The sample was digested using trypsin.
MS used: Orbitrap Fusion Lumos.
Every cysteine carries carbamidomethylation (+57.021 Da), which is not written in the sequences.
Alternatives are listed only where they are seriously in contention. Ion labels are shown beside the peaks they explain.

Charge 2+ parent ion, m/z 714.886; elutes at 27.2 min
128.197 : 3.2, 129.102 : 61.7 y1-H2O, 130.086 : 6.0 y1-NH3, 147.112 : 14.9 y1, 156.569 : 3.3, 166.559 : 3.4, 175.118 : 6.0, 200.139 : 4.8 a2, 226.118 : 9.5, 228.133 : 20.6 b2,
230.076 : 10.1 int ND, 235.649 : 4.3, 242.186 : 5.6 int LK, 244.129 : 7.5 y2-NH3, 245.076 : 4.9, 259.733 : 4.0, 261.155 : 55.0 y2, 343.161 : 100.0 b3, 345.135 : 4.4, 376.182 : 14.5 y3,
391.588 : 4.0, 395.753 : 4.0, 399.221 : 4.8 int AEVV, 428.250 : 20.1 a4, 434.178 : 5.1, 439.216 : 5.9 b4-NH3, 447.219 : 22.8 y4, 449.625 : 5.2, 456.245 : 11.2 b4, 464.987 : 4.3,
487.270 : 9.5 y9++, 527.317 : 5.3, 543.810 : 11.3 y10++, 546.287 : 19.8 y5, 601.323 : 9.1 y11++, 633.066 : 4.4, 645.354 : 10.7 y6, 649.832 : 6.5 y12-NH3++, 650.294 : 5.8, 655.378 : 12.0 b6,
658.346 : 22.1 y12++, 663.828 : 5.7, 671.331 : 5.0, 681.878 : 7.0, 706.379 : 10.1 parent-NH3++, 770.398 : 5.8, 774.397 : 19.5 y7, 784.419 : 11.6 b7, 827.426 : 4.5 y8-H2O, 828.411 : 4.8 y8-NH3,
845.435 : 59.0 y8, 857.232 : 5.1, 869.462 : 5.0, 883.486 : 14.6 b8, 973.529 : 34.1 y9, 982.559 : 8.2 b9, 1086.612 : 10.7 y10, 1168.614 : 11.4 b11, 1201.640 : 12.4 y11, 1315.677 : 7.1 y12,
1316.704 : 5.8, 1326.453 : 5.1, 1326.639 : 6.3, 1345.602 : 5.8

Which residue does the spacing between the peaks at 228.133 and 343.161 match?
The observed gap, 115.028, agrees with the residue mass of aspartate (D), 115.027.

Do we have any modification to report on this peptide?
The answer is no.

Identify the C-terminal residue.
Lysine [K].

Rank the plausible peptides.
INDLKAEVVADNK [near certain]

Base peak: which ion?
The peak at m/z 343.161 comes from b3, that is, the first 3 residues (IND), charge 1+.